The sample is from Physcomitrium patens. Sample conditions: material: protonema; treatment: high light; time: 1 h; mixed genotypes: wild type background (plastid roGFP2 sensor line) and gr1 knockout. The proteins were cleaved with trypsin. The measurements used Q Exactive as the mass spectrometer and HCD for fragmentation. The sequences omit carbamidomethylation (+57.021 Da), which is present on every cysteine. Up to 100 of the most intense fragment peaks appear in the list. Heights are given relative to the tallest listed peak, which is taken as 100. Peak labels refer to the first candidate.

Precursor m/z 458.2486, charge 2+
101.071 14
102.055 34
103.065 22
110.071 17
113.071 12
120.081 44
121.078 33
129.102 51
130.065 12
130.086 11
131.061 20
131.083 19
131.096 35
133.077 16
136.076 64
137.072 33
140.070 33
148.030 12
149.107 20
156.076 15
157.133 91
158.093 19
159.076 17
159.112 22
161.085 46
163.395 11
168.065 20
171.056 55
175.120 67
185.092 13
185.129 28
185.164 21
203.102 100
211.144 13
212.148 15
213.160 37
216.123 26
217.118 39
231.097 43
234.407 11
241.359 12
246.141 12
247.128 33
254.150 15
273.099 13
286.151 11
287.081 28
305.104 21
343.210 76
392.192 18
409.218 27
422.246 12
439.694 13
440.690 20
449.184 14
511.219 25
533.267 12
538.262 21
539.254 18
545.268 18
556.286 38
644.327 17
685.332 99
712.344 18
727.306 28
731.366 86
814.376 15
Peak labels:
* 175.12 = y1
* 343.21 = y3
* 545.27 = y5
* 644.33 = y6
* 731.37 = y7
* 185.13 = b2
* 158.09 = y1-NH3
* 254.15 = b3-H2O
* 157.13 = a2
Best hit: AISVSDPAR
Conf.: secure
Runners-up: n/a
PTMs: none; Theoretical neutral mass: 914.4821 Da; Precursor mass error: +0.5 ppm; Matched intensity: 22%; Bond coverage: 5 of 8; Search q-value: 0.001; Residues the ladder does not order: A1-I2, S5-D6, P7-A8
Looks chimeric with: TEEFYAR/2 at m/z 458.21, with b2 231.10, y3 409.22, y4 556.29, y5 685.33, y6 814.38